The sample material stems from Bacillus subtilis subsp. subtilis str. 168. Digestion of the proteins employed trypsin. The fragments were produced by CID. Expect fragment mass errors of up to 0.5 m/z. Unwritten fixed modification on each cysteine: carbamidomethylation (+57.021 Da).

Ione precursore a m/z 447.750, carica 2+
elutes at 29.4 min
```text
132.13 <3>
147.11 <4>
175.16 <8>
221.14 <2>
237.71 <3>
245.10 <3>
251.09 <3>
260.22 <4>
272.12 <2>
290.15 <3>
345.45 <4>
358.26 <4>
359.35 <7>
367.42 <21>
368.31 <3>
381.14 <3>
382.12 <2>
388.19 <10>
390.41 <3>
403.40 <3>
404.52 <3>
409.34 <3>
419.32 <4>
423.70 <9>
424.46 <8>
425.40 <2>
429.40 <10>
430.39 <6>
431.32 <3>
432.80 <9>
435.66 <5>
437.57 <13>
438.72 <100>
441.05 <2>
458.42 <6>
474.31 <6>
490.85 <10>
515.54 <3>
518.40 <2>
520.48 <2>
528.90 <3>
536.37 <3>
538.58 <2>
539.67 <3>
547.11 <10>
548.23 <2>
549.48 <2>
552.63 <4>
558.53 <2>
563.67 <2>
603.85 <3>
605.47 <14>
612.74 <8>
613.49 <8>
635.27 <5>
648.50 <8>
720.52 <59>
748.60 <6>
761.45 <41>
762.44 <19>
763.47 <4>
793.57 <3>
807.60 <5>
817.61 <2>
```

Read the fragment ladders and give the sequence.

For precursor m/z 447.750 and charge 2+: neutral mass 893.485 Da.

y series (read from the C-terminus; start 19.018, water plus a proton):
y2 260.22: +241.20 = perhaps K/Q + L/I (order unknown)
y3 359.35: +99.13 = V
y4 458.42: +99.07 = V
y5 605.47: +147.05 = F
y6 720.52: +115.05 = D
y7 807.60: +87.08 = S
Gap from the last y ion to MH+: 86.89 = S

b ions in order from the N-terminus, measured from a proton (1.007):
b2 175.16: +174.15 = maybe S + S
b3 290.15: +114.99 = D
b5 536.37: +246.22 = perhaps D + M, or F + V, or M(+15.99) + V (order unknown)
b7 748.60: +212.23 = perhaps D + P, or L/I + V (order unknown)
Remaining mass between the last b ion and MH+ - H2O: 127.88 = K/Q

Across the two ladders, b 748.60 to the complement of y 260.22: 113.32 = L/I

Assigned peptide SSDFVVIK, theoretical mass 893.486 Da. The ladders do not distinguish L from I or K from Q.

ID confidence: firm, 99%
Annotated peaks:
b_2: 175.16
y_2: 260.22
b_3-H2O: 272.12
b_3: 290.15
y_3: 359.35
b_4-H2O: 419.32
prec-H2O(2+): 438.72
y_4: 458.42
b_5-H2O: 518.40
b_5: 536.37
y_5: 605.47
y_6: 720.52
b_7: 748.60
y_7: 807.60